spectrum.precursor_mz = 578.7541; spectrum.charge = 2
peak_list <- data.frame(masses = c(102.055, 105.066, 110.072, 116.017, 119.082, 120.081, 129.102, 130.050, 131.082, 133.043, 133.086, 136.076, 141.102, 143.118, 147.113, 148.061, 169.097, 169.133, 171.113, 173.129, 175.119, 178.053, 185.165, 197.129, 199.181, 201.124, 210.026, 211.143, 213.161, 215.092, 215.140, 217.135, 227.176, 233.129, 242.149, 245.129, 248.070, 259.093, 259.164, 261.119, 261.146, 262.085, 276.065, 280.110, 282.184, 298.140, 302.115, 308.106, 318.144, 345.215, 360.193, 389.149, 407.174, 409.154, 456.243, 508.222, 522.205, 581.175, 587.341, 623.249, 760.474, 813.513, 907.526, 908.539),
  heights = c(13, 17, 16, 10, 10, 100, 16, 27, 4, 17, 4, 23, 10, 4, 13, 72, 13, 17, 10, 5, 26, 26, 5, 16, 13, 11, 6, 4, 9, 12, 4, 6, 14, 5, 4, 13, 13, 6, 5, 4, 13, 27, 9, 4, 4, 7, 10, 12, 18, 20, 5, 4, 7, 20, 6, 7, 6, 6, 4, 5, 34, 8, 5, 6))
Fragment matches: 148.06 = y1 +E | 261.15 = y2 +I | 262.09 = b2 +TC[+57.0215] | 409.15 = b3 +F | 508.22 = b4 +V | 623.25 = b5 +D | 130.05 = y1-H2O | 389.15 = DC[+57.0215]L internal | 407.17 = C[+57.0215]FV internal | 522.21 = C[+57.0215]FVD internal | 102.06 = imm E | 120.08 = imm F | 133.04 = imm C(cam)
ID: TC[+57.0215]FVDC[+57.0215]LIE
Probability: 99%
Modified residues: carbamidomethylation on C2 and carbamidomethylation on C6 | Elemental formula: C49H77N11O17S2 | Intensity explained: 37% | Cleavages seen: 6 of 8 | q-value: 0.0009 | Organism: Mus musculus | Observed mass: 1155.494 Da

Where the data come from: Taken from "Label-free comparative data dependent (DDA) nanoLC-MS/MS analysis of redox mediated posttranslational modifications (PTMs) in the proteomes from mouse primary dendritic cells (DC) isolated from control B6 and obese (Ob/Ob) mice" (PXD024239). Taxonomy: Mus musculus. The digestion used trypsin. Acquired on Q Exactive HF.